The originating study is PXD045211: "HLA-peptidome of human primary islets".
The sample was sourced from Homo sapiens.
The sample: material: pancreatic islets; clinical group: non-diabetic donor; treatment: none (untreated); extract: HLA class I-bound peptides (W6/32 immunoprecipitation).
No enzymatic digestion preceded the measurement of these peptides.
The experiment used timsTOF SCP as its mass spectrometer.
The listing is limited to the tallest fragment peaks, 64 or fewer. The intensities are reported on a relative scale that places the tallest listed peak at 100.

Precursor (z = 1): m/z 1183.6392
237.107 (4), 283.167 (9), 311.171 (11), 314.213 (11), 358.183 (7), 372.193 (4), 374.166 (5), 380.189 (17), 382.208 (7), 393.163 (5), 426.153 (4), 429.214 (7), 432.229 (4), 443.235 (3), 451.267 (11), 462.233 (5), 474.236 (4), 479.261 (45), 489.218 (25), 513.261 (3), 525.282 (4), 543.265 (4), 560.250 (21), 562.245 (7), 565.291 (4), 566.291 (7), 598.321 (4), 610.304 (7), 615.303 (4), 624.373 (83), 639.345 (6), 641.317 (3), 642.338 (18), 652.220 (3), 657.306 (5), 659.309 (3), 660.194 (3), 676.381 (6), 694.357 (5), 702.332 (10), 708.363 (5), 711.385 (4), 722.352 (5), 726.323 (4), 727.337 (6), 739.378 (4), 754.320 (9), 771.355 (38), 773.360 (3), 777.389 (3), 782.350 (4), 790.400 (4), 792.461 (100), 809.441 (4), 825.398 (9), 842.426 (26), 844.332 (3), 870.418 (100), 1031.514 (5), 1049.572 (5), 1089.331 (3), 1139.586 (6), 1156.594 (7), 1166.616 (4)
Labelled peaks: y6 = 624.37; y8 +PA = 792.46; b4 = 489.22; b5 +A = 560.25; b6 +P = 657.31; b7 +N = 771.36; b8 +V = 870.42; b7-NH3 = 754.32; a8 = 842.43; internal-PNV = 311.17; internal-PAPN = 380.19; internal-APNV = 382.21; internal-PYPA = 429.21; internal-PAPNV = 479.26
Sequence: MPYPAPNVPVV
Probability correct: 0.99
Chemical formula: C56H86N12O14S | Calculated monoisotopic mass: 1182.6107 Da | Share of listed intensity explained: 65% | Bonds covered: 6 of 10 | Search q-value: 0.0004 | Protein: Protein numb homolog (NUMB, P49757) | Residues: 517-527